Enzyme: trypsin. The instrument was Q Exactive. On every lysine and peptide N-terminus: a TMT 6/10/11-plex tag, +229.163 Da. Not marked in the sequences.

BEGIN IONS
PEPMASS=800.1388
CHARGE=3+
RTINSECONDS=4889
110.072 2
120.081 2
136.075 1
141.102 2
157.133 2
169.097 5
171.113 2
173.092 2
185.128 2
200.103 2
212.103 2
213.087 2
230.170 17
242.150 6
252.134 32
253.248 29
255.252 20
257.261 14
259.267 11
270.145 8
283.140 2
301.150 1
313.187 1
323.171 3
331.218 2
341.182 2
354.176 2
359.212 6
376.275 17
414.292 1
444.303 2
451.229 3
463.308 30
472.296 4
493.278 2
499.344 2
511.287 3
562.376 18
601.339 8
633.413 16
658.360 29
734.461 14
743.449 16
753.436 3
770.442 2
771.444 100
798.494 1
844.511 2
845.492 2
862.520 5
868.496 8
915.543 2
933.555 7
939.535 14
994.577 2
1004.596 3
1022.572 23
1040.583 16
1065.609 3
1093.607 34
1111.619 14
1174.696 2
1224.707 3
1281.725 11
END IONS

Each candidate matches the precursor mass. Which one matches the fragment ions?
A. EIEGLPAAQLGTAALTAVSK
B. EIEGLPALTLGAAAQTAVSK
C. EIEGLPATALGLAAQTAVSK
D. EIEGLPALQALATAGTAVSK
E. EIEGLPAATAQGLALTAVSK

C

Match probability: 99%
Fragment ions: 376.275 y1; 463.308 y2; 562.376 y3; 633.413 y4; 734.461 y5; 862.520 y6; 933.555 y7; 1004.596 y8; 1174.696 y10; 359.212 b1; 472.296 b2; 601.339 b3; 658.360 b4; 771.444 b5; 868.496 b6; 939.535 b7; 1040.583 b8; 1111.619 b9; 1224.707 b10; 1281.725 b11; 844.511 y6-H2O; 845.492 y6-NH3; 915.543 y7-H2O; 753.436 b5-H2O; 1022.572 b8-H2O; 1093.607 b9-H2O; 331.218 a1; 444.303 a2; 743.449 a5; 141.102 int. PA-CO; 157.133 int. AL-CO; 169.097 int. PA; 171.113 int. GL; 173.092 int. AT; 185.128 int. AL; 200.103 int. AQ; 242.150 int. ALG; 252.134 int. PAT-H2O; 270.145 int. PAT; 283.140 int. AQT-H2O; 301.150 int. AQT; 313.187 int. GLAA; 341.182 int. PATA; 511.287 int. PATALG; 230.170 intact tag